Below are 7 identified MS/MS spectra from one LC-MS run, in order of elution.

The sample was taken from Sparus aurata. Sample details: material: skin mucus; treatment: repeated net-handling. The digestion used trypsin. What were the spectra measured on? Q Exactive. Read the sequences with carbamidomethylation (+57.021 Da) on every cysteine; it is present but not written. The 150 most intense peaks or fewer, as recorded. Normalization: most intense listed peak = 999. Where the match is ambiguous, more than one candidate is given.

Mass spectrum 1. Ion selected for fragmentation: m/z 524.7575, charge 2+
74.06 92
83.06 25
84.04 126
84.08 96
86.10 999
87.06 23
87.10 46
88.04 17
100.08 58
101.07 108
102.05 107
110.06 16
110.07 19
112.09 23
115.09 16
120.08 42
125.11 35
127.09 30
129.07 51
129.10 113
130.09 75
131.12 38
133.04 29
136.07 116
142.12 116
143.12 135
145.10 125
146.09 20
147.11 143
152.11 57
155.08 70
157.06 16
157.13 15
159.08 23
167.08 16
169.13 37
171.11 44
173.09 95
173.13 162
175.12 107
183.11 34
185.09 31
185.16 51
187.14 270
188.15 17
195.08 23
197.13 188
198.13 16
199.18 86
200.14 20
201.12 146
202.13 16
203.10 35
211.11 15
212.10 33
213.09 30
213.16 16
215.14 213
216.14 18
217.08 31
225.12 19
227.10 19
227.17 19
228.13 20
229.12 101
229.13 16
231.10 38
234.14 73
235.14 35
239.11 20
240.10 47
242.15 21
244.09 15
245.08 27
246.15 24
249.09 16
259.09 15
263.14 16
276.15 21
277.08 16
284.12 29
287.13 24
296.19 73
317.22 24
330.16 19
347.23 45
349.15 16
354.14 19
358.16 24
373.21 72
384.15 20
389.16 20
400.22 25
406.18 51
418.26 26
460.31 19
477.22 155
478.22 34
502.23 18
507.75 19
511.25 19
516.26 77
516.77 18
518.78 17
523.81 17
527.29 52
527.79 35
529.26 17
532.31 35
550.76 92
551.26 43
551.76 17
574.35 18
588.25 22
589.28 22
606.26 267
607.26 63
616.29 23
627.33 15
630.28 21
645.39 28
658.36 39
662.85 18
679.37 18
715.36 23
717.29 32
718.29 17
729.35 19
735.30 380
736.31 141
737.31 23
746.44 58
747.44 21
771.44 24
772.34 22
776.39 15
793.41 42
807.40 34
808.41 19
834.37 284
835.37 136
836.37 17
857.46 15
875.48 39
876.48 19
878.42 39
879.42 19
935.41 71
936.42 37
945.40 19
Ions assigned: 175.12 is y1 +R | 246.15 is y2 +A | 406.18 is y3 +C | 477.22 is y4 +A | 239.11 is y4++ | 606.26 is y5 +E | 735.30 is y6 +E | 834.37 is y7 +V | 935.41 is y8 +T | 215.14 is b2 +LT | 229.13 is y2-NH3 | 389.16 is y3-NH3 | 588.25 is y5-H2O | 717.29 is y6-H2O | 197.13 is b2-H2O | 296.19 is b3-H2O | 187.14 is a2 | 173.13 is int(TV-CO) | 183.11 is int(TV-H2O) | 201.12 is int(TV) | 211.11 is int(VE-H2O) | 229.12 is int(VE) | 231.10 is int(EE-CO) | 259.09 is int(EE) | 330.16 is int(TVE) | 358.16 is int(VEE) | 74.06 is T immonium | 84.04 is E-H2O immonium | 86.10 is L/I immonium | 102.05 is E immonium | 112.09 is R-NH3 immonium | 133.04 is C(cam) immonium | 87.10 is L/I immonium iso1 | 188.15 is a2 iso1 | 198.13 is b2-H2O iso1 | 202.13 is int(TV) iso1 | 216.14 is b2 iso1 | 478.22 is y4 iso1 | 607.26 is y5 iso1 | 718.29 is y6-H2O iso1 | 736.31 is y6 iso1 | 737.31 is y6 iso2 | 835.37 is y7 iso1 | 836.37 is y7 iso2 | 936.42 is y8 iso1
Call: LTVEEACAR
Probability: 99%
Other contenders: none found
Source protein: Desmoplakin b (LOC115591463, A0A671W225)

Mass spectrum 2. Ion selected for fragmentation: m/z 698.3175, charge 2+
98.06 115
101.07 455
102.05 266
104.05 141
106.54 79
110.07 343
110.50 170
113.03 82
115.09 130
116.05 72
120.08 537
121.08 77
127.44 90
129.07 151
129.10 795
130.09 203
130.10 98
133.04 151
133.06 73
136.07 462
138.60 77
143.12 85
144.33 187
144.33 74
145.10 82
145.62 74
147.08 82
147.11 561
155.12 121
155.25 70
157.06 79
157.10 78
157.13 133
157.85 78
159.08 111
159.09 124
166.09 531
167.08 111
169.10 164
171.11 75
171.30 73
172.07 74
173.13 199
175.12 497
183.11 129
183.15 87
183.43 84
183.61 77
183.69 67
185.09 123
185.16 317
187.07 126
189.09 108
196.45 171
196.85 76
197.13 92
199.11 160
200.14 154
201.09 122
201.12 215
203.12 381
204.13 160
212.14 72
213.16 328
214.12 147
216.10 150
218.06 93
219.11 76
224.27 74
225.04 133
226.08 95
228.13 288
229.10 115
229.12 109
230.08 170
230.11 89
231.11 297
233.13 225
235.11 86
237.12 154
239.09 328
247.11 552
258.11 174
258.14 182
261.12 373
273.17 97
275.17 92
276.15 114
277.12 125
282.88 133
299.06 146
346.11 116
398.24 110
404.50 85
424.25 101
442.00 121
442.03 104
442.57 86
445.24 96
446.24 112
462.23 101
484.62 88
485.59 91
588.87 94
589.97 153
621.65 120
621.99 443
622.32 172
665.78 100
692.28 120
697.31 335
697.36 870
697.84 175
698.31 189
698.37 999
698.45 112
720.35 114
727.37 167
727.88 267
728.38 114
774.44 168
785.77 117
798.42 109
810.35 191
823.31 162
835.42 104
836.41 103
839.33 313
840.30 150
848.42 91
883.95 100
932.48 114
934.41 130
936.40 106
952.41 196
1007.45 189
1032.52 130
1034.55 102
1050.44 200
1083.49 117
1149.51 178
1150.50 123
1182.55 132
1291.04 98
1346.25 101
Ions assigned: 147.11 is y1 +K | 204.13 is y2 +G | 462.23 is y5 +SGN | 692.28 is y7 +DD | 823.31 is y8 +M | 936.40 is y9 +L | 1050.44 is y10 +N | 1149.51 is y11 +V | 247.11 is b2 +VM[Oxidation] | 129.10 is y1-H2O | 130.09 is y1-NH3 | 183.11 is b2-CH4SO | 229.10 is b2-H2O | 219.11 is a2 | 698.31 is precursor++ | 104.05 is M immonium
Call: VM[Oxidation]VNLMDDSGNGK
Probability: 90%
Other contenders: none found

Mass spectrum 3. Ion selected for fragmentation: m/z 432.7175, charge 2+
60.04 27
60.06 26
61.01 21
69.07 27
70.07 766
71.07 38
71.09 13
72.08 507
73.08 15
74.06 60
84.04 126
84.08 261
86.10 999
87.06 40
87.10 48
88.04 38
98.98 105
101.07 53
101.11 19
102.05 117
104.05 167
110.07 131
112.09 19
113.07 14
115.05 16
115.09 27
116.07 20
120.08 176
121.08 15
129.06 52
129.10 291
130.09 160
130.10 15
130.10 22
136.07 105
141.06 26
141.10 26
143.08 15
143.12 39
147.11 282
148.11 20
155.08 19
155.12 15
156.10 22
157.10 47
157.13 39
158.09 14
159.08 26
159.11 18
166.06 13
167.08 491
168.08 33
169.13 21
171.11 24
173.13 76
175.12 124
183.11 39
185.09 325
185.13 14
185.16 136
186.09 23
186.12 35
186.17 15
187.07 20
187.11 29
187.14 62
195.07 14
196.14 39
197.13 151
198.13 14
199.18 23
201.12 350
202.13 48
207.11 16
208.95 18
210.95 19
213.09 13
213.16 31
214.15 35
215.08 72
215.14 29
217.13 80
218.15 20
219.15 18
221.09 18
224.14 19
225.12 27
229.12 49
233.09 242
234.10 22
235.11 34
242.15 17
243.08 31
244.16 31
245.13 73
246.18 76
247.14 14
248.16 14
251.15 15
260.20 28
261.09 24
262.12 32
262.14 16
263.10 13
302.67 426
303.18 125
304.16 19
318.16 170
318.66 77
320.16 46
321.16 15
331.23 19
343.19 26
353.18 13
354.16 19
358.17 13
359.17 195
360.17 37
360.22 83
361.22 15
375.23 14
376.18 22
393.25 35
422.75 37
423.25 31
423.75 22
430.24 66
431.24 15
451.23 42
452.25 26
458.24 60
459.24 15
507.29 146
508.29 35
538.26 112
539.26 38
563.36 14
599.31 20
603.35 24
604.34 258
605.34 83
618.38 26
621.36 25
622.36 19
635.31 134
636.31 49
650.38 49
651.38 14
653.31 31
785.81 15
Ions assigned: 147.11 is y1 +K | 246.18 is y2 +V | 360.22 is y3 +N | 507.29 is y4 +F | 604.34 is y5 +P | 302.67 is y5++ | 261.09 is b2 +EM | 129.10 is y1-H2O | 130.09 is y1-NH3 | 343.19 is y3-NH3 | 243.08 is b2-H2O | 102.05 is a1 | 233.09 is a2 | 359.17 is int(PFN) | 458.24 is int(PFNV) | 70.07 is P immonium | 72.08 is V immonium | 84.04 is E-H2O immonium | 84.08 is K-NH3 immonium | 87.06 is N immonium | 101.11 is K immonium | 104.05 is M immonium | 120.08 is F immonium | 71.07 is P immonium iso1 | 73.08 is V immonium iso1 | 121.08 is F immonium iso1 | 130.10 is y1-H2O iso1 | 148.11 is y1 iso1 | 234.10 is a2 iso1 | 303.18 is y5++ iso1 | 360.17 is int(PFN) iso1 | 361.22 is y3 iso1 | 459.24 is int(PFNV) iso1 | 508.29 is y4 iso1 | 605.34 is y5 iso1
Call: EMPFNVK
Probability: 95%
Other contenders: none found
Source protein: Leukocyte elastase inhibitor (SERPINB1, A0A671VW89) | Residues: 239-245

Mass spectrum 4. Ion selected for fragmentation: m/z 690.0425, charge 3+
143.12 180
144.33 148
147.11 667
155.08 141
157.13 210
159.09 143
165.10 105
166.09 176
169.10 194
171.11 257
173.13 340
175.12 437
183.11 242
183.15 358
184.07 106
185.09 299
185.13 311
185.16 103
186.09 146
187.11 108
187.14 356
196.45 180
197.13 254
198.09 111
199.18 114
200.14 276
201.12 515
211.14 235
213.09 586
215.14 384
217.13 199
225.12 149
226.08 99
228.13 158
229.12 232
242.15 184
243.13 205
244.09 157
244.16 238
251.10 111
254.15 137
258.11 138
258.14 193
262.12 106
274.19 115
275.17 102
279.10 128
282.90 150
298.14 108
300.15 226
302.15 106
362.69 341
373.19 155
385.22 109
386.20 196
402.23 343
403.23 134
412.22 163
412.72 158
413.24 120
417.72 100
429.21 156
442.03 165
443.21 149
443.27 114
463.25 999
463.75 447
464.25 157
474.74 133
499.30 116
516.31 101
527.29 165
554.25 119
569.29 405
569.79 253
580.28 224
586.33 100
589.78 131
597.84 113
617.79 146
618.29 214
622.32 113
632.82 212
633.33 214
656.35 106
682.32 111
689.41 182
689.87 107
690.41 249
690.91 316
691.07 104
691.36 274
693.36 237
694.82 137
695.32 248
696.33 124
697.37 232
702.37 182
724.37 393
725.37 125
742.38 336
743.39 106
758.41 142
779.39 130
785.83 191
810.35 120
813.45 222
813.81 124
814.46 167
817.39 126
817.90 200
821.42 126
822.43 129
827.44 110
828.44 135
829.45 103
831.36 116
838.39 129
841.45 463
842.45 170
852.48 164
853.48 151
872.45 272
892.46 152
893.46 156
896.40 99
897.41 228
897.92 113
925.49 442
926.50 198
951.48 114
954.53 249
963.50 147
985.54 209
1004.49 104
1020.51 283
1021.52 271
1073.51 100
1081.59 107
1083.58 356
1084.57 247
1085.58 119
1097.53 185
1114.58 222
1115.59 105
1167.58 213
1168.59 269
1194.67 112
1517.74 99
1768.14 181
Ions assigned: 147.11 is y1 +K | 275.17 is y2 +Q | 403.23 is y3 +Q | 516.31 is y4 +I | 758.41 is y6 +NQ | 872.45 is y7 +N | 985.54 is y8 +L | 1114.58 is y9 +E | 527.29 is b5 | 742.38 is b7 +QS | 841.45 is b8 +V | 954.53 is b9 +I | 1083.58 is b10 +E | 258.14 is y2-NH3 | 385.22 is y3-H2O | 386.20 is y3-NH3 | 724.37 is b7-H2O | 362.69 is b7-H2O++ | 412.22 is b8-H2O++ | 499.30 is a5 | 813.45 is a8 | 300.15 is int(GEL) | 412.72 is b8-H2O++ iso1 | 725.37 is b7-H2O iso1 | 743.39 is b7 iso1 | 814.46 is a8 iso1 | 842.45 is b8 iso1 | 1084.57 is b10 iso1 | 1085.58 is b10 iso2 | 1115.59 is y9 iso1
Call: RGELAQSVIELNNQIQQK
Probability: 99%
Other contenders: none found
Source protein: APG16-like 1 (ATG16L1, A0A671TKW2) | Residues: 100-117

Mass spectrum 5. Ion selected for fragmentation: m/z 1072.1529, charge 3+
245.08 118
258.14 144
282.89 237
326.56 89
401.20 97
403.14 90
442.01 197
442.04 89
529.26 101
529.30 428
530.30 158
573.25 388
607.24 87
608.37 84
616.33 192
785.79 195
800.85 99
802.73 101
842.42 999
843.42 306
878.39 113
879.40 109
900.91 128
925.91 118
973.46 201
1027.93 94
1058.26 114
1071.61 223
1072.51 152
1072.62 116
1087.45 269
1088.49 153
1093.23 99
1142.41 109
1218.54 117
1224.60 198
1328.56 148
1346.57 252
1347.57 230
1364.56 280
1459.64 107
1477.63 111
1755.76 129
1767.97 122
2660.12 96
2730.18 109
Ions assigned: 529.30 is y5 | 616.33 is y6 +S | 842.42 is y8 +PE | 973.46 is y9 +M | 1088.49 is y10 +D | 1346.57 is y12 +EE | 1459.64 is y13 +I | 529.26 is b5 | 1224.60 is b11 | 1755.76 is b16 | 878.39 is b16++ | 258.14 is y2-H2O | 1328.56 is y12-H2O | 925.91 is b17-H2O++ | 245.08 is int(DE) | 403.14 is int(SDEA) | 530.30 is y5 iso1 | 843.42 is y8 iso1 | 1347.57 is y12 iso1
Call: ALQDTISTHAWESDEAIEEDMPESPGVEK
Probability: 90%
Other contenders: none found
Source protein: Rho GTPase activating protein 12a (LOC115573374, A0A671X3X5) | Residues: 615-643

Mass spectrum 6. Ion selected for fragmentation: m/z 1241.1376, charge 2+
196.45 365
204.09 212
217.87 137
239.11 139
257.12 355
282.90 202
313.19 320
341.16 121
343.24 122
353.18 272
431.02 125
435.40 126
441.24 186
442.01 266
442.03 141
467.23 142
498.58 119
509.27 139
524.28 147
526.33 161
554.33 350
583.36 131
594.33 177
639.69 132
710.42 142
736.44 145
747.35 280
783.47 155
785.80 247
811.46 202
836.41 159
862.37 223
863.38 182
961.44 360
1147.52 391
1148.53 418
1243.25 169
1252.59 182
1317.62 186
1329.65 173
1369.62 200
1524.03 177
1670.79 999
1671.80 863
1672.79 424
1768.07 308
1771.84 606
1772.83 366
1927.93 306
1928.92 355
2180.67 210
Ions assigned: 747.35 is y7 | 862.37 is y8 +D | 961.44 is y9 +V | 1147.52 is y10 +W | 1317.62 is y12 +AV | 1670.79 is y15 +PQQ | 1771.84 is y16 +T | 1927.93 is y18 +GV | 313.19 is b3 +ALQ | 441.24 is b4 +Q | 554.33 is b5 +L | 710.42 is b7 +GV | 811.46 is b8 +T | 594.33 is b6-NH3 | 526.33 is a5 | 783.47 is a8 | 257.12 is int(QQ) | 524.28 is int(PQQAV) | 863.38 is y8 iso1 | 1148.53 is y10 iso1 | 1671.80 is y15 iso1 | 1672.79 is y15 iso2 | 1772.83 is y16 iso1 | 1928.92 is y18 iso1
Call: ALQQLGVTPQQAVWVDAEEDGVK
Probability: 90%
Other contenders: none found

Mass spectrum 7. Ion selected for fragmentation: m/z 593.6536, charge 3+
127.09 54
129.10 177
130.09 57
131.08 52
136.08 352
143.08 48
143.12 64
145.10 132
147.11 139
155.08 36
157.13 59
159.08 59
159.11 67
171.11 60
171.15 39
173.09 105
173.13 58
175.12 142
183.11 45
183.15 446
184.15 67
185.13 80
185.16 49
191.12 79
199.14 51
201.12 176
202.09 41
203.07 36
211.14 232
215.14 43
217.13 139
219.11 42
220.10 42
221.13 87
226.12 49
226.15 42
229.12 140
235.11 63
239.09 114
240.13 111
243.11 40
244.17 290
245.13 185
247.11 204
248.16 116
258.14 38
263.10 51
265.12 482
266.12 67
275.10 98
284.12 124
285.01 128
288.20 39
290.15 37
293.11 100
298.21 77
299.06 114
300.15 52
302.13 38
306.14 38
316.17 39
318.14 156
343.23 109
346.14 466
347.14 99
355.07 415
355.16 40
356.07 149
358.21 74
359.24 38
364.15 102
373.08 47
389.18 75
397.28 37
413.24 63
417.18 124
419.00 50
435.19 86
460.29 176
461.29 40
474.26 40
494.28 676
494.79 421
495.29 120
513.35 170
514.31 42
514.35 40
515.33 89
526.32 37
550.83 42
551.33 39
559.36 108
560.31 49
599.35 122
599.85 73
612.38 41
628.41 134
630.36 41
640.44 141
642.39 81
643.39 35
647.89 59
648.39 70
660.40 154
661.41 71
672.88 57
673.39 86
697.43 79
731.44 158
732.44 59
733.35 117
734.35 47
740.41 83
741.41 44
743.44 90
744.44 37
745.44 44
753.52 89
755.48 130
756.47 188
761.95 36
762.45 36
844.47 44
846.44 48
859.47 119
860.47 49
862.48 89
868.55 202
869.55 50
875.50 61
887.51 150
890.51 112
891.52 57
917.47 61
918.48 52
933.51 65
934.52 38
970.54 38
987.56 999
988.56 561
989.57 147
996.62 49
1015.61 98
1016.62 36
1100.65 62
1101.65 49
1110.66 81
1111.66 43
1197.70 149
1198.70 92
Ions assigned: 147.11 is y1 +K | 248.16 is y2 +T | 474.26 is y4 +PE | 630.36 is y5 +R | 743.44 is y6 +I | 890.51 is y7 +F | 987.56 is y8 +P | 494.28 is y8++ | 1100.65 is y9 +L | 550.83 is y9++ | 1197.70 is y10 +P | 599.35 is y10++ | 672.88 is y11++ +F | 293.11 is b2 +EY | 364.15 is b3 +A | 435.19 is b4 +A | 129.10 is y1-H2O | 130.09 is y1-NH3 | 229.12 is y4-NH3++ | 970.54 is y8-NH3 | 275.10 is b2-H2O | 346.14 is b3-H2O | 417.18 is b4-H2O | 265.12 is a2 | 290.15 is int(AAF) | 306.14 is int(YAA) | 316.17 is int(AFP) | 358.21 is int(FPL) | 514.31 is int(PFIR) | 740.41 is int(PFIRPE) | 136.08 is Y immonium | 266.12 is a2 iso1 | 347.14 is b3-H2O iso1 | 494.79 is y8++ iso1 | 495.29 is y8++ iso2 | 551.33 is y9++ iso1 | 599.85 is y10++ iso1 | 673.39 is y11++ iso1 | 741.41 is int(PFIRPE) iso1 | 744.44 is y6 iso1 | 988.56 is y8 iso1 | 989.57 is y8 iso2 | 1101.65 is y9 iso1 | 1198.70 is y10 iso1
Call: EYAAFPLPFIRPETK
Probability: 99%
Other contenders: none found
Source protein: Glycine cleavage system P protein (GLDC, A0A671UIU6) | Residues: 980-994